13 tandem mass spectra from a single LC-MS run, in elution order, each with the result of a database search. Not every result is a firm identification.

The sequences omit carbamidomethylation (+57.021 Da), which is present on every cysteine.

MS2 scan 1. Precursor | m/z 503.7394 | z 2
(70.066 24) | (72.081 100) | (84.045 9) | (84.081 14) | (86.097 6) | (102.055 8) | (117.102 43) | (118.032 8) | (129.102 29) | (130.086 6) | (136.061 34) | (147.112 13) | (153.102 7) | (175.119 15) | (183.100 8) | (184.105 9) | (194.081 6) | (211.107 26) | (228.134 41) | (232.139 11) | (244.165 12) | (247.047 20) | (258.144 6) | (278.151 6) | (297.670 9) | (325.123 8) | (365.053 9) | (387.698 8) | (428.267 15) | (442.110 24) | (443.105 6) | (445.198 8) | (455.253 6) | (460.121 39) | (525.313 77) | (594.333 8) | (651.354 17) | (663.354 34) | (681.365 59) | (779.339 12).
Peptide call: VQSS(+79.97)PPVGR - high
Calculated mass: 1005.4645 Da; Bonds covered: 4 of 8
Peak labels:
| m/z | ion |
|---|---|
| 70.066 | immonium P |
| 72.081 | immonium V |
| 84.045 | immonium Q-NH3 |
| 175.119 | y1+ |
| 211.107 | b2-NH3+ |
| 228.134 | b2+ |
| 232.139 | y2+ |
| 297.670 | y6-H3PO4++ |
| 445.198 | y8-H2O++ |
| 525.313 | y5+ |
| 594.333 | y6-H3PO4+ |
| 681.365 | y7-H3PO4+ |
| 779.339 | y7+ |

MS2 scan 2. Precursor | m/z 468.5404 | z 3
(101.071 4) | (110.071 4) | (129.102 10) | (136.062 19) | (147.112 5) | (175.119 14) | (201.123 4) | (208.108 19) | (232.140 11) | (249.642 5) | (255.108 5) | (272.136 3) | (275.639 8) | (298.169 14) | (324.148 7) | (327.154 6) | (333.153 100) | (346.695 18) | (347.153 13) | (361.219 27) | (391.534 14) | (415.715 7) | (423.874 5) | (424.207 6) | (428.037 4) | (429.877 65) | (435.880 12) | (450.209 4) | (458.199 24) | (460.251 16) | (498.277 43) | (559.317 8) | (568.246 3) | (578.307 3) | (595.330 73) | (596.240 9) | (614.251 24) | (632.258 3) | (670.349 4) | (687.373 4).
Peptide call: DRGESS(+79.97)PPHSVR - low; DRGES(+79.97)SPPHSVR - low
Same sequence; the site is what is uncertain.
Peak labels, assuming the first:
| m/z | ion |
|---|---|
| 110.071 | immonium H |
| 175.119 | y1+ |
| 249.642 | y4++ |
| 255.108 | b2-NH3+ |
| 272.136 | b2+ |
| 298.169 | y5++ |
| 346.695 | y6++ |
| 361.219 | y3+ |
| 435.880 | prec-H3PO4+++ |
| 458.199 | b4+ |
| 498.277 | y4+ |
| 578.307 | y5-NH3+ |
| 595.330 | y5+ |
| 614.251 | b6-H3PO4+ |

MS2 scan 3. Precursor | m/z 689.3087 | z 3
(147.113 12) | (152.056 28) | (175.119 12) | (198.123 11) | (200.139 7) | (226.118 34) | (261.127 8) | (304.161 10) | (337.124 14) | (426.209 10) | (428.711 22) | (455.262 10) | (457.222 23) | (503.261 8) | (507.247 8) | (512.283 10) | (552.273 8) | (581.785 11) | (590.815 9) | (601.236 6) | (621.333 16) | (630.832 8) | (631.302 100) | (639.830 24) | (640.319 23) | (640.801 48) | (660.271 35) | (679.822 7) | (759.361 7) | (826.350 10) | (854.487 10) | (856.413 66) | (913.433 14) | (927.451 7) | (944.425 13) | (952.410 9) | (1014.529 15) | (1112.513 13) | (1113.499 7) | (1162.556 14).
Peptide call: AKTQT(+79.97)PPAS(+79.97)PAPQPTEER - medium; AKT(+79.97)QTPPAS(+79.97)PAPQPTEER - very low
Same sequence; the site is what is uncertain.
Peak labels, assuming the first:
| m/z | ion |
|---|---|
| 175.119 | y1+ |
| 200.139 | b2+ |
| 304.161 | y2+ |
| 428.711 | y7++ |
| 512.283 | b5-H3PO4+ |
| 601.236 | internal PPAS(+79.97)PA |
| 631.302 | y5+ |
| 759.361 | y6+ |
| 856.413 | y7+ |
| 927.451 | y8+ |
| 944.425 | b9-H3PO4+ |
| 1112.513 | b11-H3PO4+ |

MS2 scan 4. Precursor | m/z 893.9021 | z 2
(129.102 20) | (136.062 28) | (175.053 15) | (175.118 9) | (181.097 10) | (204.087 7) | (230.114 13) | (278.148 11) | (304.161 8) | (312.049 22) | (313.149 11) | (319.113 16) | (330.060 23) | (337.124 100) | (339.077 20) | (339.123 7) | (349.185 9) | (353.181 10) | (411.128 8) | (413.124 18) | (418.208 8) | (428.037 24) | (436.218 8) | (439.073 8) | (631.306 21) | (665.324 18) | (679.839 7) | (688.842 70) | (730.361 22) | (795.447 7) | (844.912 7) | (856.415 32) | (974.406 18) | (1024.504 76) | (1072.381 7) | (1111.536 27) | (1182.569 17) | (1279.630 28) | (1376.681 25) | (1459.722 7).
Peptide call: TQT(+79.97)PPASPAPQPTEER - high
Calculated mass: 1785.7935 Da; Bonds covered: 10 of 15
Peak labels:
| m/z | ion |
|---|---|
| 175.118 | y1+ |
| 230.114 | b2+ |
| 304.161 | y2+ |
| 313.149 | b3-H3PO4+ |
| 353.181 | internal PPAS |
| 411.128 | b3+ |
| 631.306 | y5+ |
| 665.324 | b7-H3PO4+ |
| 679.839 | y13-H2O++ |
| 688.842 | y13++ |
| 730.361 | y14-H3PO4++ |
| 844.912 | prec-H3PO4++ |
| 856.415 | y7+ |
| 1024.504 | y9+ |
| 1111.536 | y10+ |
| 1182.569 | y11+ |
| 1279.630 | y12+ |
| 1376.681 | y13+ |
| 1459.722 | y14-H3PO4+ |

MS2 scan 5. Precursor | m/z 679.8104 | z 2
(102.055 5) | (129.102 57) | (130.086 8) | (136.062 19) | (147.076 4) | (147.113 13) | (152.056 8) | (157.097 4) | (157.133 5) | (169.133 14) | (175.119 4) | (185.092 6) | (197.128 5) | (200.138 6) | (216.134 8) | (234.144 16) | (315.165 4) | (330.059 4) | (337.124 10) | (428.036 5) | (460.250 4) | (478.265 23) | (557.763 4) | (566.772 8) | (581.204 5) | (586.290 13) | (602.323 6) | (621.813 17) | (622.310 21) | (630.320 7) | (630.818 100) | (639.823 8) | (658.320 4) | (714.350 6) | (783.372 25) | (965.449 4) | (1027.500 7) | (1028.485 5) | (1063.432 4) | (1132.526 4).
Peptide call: KADRDQS(+79.97)PFSK - high
Calculated mass: 1357.6027 Da; Bonds covered: 7 of 10
Peak labels:
| m/z | ion |
|---|---|
| 129.102 | y1-H2O+ |
| 130.086 | y1-NH3+ |
| 147.113 | y1+ |
| 200.138 | b2+ |
| 216.134 | y2-H2O+ |
| 234.144 | y2+ |
| 315.165 | b3+ |
| 460.250 | y4-H2O+ |
| 478.265 | y4+ |
| 557.763 | b10-H3PO4++ |
| 566.772 | y10-H3PO4++ |
| 586.290 | b5+ |
| 630.818 | prec-H3PO4++ |
| 714.350 | b6+ |
| 783.372 | b7-H3PO4+ |
| 1027.500 | b9-H3PO4+ |
| 1132.526 | y10-H3PO4+ |

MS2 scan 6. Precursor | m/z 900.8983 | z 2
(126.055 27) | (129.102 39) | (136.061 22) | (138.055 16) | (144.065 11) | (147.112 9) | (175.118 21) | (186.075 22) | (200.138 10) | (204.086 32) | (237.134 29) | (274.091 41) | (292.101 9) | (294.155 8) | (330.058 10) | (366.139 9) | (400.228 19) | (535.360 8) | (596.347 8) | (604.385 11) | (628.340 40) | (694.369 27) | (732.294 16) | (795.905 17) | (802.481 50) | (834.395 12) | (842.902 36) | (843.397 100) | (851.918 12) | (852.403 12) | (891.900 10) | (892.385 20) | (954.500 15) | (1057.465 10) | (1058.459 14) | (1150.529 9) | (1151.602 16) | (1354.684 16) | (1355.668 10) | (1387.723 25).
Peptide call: QPSPSHDGSLS(+79.97)PLQDR - low; QPSPSHDGS(+79.97)LSPLQDR - very low
Same sequence; the site is what is uncertain.
Peak labels, assuming the first:
| m/z | ion |
|---|---|
| 175.118 | y1+ |
| 628.340 | y5+ |
| 732.294 | b7-NH3+ |
| 851.918 | prec-H3PO4++ |
| 891.900 | prec-H2O++ |
| 892.385 | prec-NH3++ |
| 954.500 | y9-H3PO4+ |

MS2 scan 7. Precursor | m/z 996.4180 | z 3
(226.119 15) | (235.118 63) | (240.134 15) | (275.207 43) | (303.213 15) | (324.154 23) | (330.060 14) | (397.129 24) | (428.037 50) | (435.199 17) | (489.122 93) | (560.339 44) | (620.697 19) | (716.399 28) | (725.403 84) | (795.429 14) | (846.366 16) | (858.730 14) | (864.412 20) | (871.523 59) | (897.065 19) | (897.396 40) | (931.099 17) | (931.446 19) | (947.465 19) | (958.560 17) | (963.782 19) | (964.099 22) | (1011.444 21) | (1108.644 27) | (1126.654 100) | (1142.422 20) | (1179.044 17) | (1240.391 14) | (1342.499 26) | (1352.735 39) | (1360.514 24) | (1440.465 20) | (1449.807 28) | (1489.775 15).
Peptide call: AEPHS(+79.97)EDDSHDAS(+79.97)PPEPASPTIGLDKK - low; AEPHSEDDS(+79.97)HDAS(+79.97)PPEPASPTIGLDKK - low
Same sequence; the site is what is uncertain.
Peak labels, assuming the first:
| m/z | ion |
|---|---|
| 235.118 | internal PH |
| 275.207 | y2+ |
| 324.154 | internal PPE |
| 435.199 | b4+ |
| 560.339 | y5+ |
| 716.399 | y14-H2O++ |
| 725.403 | y14++ |
| 795.429 | y16-H3PO4++ |
| 871.523 | y8+ |
| 958.560 | y9+ |
| 1108.644 | y11-H2O+ |
| 1126.654 | y11+ |
| 1352.735 | y13+ |
| 1440.465 | b13-H3PO4+ |
| 1449.807 | y14+ |

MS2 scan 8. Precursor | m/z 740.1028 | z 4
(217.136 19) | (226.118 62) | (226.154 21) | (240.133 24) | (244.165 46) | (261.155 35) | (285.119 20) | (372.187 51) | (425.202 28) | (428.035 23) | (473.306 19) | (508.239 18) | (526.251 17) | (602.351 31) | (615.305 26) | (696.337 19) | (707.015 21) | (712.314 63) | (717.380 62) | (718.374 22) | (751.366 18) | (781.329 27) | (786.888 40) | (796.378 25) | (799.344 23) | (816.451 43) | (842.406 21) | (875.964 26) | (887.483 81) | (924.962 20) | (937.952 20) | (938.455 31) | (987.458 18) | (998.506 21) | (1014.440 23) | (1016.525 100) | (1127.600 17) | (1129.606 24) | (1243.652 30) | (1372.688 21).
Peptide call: ATAQPPTETGESSQAEENIEAVDETKPK - high
Calculated mass: 2956.3785 Da; Bonds covered: 15 of 27
Peak labels:
| m/z | ion |
|---|---|
| 226.118 | b3-H2O+ |
| 226.154 | y2-H2O+ |
| 244.165 | y2+ |
| 372.187 | b4+ |
| 425.202 | internal PPTE |
| 473.306 | y4+ |
| 526.251 | internal PPTET |
| 602.351 | y5+ |
| 717.380 | y6+ |
| 751.366 | y13++ |
| 786.888 | y14++ |
| 796.378 | b8+ |
| 816.451 | y7+ |
| 842.406 | y15-NH3++ |
| 887.483 | y8+ |
| 937.952 | y17++ |
| 938.455 | y17++ iso1 |
| 998.506 | y9-H2O+ |
| 1016.525 | y9+ |
| 1129.606 | y10+ |
| 1243.652 | y11+ |
| 1372.688 | y12+ |

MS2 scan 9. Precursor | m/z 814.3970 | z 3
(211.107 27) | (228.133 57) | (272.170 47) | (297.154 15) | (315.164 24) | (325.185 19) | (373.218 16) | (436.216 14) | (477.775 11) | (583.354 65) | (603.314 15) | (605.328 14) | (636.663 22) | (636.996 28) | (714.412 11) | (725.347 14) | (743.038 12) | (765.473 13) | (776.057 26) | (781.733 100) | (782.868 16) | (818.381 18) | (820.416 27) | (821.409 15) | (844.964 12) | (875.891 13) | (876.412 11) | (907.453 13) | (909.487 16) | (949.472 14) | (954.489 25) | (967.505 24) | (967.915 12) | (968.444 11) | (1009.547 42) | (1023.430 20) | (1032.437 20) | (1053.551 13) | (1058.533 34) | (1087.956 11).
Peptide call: VQSLEGEKLS(+79.97)PKSDIS(+79.97)PLTPR - medium; VQSLEGEKLS(+79.97)PKS(+79.97)DISPLTPR - very low
Same sequence; the site is what is uncertain.
Peak labels, assuming the first:
| m/z | ion |
|---|---|
| 211.107 | b2-NH3+ |
| 228.133 | b2+ |
| 272.170 | y2+ |
| 297.154 | b3-H2O+ |
| 315.164 | b3+ |
| 373.218 | y3+ |
| 583.354 | y5+ |
| 725.347 | b7-H2O+ |
| 781.733 | prec-H3PO4+++ |
| 967.505 | b9-NH3+ |
| 1053.551 | b10-H3PO4+ |
| 1058.533 | y19-H3PO4++ |

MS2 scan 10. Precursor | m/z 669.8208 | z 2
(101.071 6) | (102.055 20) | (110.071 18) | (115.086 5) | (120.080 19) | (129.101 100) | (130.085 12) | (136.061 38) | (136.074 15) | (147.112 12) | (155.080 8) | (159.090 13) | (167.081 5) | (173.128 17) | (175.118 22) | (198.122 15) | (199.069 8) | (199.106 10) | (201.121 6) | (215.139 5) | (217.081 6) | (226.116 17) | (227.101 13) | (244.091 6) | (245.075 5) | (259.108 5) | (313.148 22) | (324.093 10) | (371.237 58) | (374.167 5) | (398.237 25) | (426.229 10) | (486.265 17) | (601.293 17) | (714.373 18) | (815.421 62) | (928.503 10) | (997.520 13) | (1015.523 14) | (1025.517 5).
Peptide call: S(+79.97)GVSITIDDPVR - fairly high; SGVS(+79.97)ITIDDPVR - very low
Same sequence; the site is what is uncertain.
Calculated mass: 1337.6228 Da; Bonds covered: 8 of 11
Peak labels, assuming the first:
| m/z | ion |
|---|---|
| 173.128 | internal SI-CO |
| 175.118 | y1+ |
| 201.121 | internal SI |
| 215.139 | internal IT |
| 226.116 | b3-H3PO4+ |
| 313.148 | b4-H3PO4+ |
| 324.093 | b3+ |
| 371.237 | y3+ |
| 426.229 | b5-H3PO4+ |
| 486.265 | y4+ |
| 601.293 | y5+ |
| 714.373 | y6+ |
| 815.421 | y7+ |
| 928.503 | y8+ |
| 997.520 | y9-H2O+ |

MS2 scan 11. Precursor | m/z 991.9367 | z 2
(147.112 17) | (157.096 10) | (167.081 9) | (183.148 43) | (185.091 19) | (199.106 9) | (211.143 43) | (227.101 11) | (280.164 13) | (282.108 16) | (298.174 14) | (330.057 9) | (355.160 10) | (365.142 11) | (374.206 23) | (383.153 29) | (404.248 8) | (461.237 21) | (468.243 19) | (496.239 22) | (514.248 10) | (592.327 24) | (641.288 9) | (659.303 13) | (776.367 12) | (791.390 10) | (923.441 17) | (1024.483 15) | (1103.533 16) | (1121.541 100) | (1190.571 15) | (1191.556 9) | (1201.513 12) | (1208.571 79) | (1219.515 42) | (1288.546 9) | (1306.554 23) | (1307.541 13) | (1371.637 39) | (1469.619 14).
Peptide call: ESSPLYSPTFS(+79.97)DSTSAVK - fairly high
Calculated mass: 1981.8558 Da; Bonds covered: 6 of 17
Peak labels:
| m/z | ion |
|---|---|
| 147.112 | y1+ |
| 157.096 | internal SP-CO |
| 167.081 | internal SP-H2O |
| 183.148 | internal PL-CO |
| 185.091 | internal SP |
| 199.106 | internal PT |
| 211.143 | internal PL |
| 280.164 | internal SPL-H2O |
| 298.174 | internal SPL |
| 374.206 | internal PLY |
| 383.153 | b4-H2O+ |
| 404.248 | y4+ |
| 461.237 | internal SPLY |
| 496.239 | b5-H2O+ |
| 514.248 | b5+ |
| 592.327 | y6+ |
| 659.303 | b6-H2O+ |
| 791.390 | y15-H3PO4++ |
| 923.441 | y9-H3PO4+ |
| 1024.483 | y10-H3PO4+ |
| 1121.541 | y11-H3PO4+ |
| 1201.513 | y11-H2O+ |
| 1208.571 | y12-H3PO4+ |
| 1219.515 | y11+ |
| 1288.546 | y12-H2O+ |
| 1306.554 | y12+ |
| 1371.637 | y13-H3PO4+ |
| 1469.619 | y13+ |

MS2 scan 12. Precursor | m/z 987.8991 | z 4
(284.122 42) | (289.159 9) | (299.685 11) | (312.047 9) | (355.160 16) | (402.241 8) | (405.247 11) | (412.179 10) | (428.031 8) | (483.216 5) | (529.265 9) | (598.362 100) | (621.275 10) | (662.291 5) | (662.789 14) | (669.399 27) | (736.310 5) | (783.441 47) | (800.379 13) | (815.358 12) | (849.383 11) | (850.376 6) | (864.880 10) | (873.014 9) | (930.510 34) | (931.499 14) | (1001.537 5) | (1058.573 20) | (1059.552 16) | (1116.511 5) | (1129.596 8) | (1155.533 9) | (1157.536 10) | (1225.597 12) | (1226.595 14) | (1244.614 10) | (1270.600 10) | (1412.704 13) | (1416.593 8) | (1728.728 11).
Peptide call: GVNFAEEPM(+15.99)HS(+79.97)DS(+79.97)EDGEEEEAAPADAGAFNAPVINR - fairly high
Calculated mass: 3947.5507 Da; Bonds covered: 11 of 35
Peak labels:
| m/z | ion |
|---|---|
| 284.122 | internal PAD |
| 289.159 | y2+ |
| 299.685 | y5++ |
| 355.160 | internal APAD |
| 402.241 | y3+ |
| 412.179 | internal PADAG |
| 483.216 | internal PADAGA |
| 598.362 | y5+ |
| 669.399 | y6+ |
| 783.441 | y7+ |
| 930.510 | y8+ |
| 1001.537 | y9+ |
| 1058.573 | y10+ |
| 1129.596 | y11+ |
| 1226.595 | y12-H2O+ |
| 1244.614 | y12+ |
| 1412.704 | y14+ |

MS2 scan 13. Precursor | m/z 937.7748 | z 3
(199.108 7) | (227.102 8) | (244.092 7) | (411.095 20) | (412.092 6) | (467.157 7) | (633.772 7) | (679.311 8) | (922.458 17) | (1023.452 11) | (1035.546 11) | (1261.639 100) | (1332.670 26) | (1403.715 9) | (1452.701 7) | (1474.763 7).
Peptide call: RLS(+79.97)LESEGAGEGAAAAPELSALEEAFR - medium; RLSLES(+79.97)EGAGEGAAAAPELSALEEAFR - very low
Same sequence; the site is what is uncertain.
Peak labels, assuming the first:
| m/z | ion |
|---|---|
| 199.108 | internal PE-CO |
| 227.102 | internal PE |
| 244.092 | internal GEG |
| 633.772 | b12++ |
| 679.311 | b5+ |
| 922.458 | y8+ |
| 1023.452 | b9+ |
| 1035.546 | y9+ |
| 1261.639 | y11+ |
| 1332.670 | y12+ |
| 1403.715 | y13+ |
| 1452.701 | b16-H3PO4+ |
| 1474.763 | y14+ |

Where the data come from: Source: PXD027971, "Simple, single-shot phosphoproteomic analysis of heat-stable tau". Organisms in this study: Macaca mulatta and Rattus norvegicus. Experimental condition: material: dorsolateral prefrontal cortex; time: 28.6 years of age; age group: aged; extract: heat-stable fraction, TiO2 phosphopeptide enrichment. Enzyme: trypsin. The mass spectrometer used for acquisition was Q Exactive.